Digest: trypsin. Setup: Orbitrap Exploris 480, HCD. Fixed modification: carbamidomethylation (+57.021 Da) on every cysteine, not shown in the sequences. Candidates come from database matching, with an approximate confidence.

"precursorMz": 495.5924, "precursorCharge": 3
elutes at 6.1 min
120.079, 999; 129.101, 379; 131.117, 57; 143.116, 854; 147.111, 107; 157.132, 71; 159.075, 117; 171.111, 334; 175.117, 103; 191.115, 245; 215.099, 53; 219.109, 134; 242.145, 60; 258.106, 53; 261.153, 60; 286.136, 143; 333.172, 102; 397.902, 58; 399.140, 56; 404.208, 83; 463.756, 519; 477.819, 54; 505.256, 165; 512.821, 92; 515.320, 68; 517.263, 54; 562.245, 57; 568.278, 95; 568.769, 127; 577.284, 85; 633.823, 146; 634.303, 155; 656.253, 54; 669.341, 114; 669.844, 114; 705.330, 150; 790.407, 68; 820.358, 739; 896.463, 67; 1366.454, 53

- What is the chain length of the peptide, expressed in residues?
  The peptide has 12 residues.

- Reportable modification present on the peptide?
  No reportable modification.

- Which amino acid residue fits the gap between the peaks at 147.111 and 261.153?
  They sit 114.042 apart, and that matches asparagine (N) (residue mass 114.043).

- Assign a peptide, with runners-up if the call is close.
  FAIQEHNKQQNK (prob. 99%)

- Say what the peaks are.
  120.079 [Imm-F], 129.101 [y1-H2O], 147.111 [y1], 191.115 [a2], 219.109 [b2], 261.153 [y2], 517.263 [y4], 568.278 [y9-H2O^2+], 568.769 [y9-NH3^2+], 577.284 [y9^2+], 633.823 [y10^2+], 669.341 [y11^2+], 669.844 [y11^2+ iso1], 896.463 [y7]

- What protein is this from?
  Cysteine proteinase inhibitor 3 (CYS3, Q41906), residues 56 to 67.

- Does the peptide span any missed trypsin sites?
  The sequence shows 1: after K8.

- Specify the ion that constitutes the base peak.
  Peak m/z 120.079 -> Imm-F: the immonium ion of phenylalanine.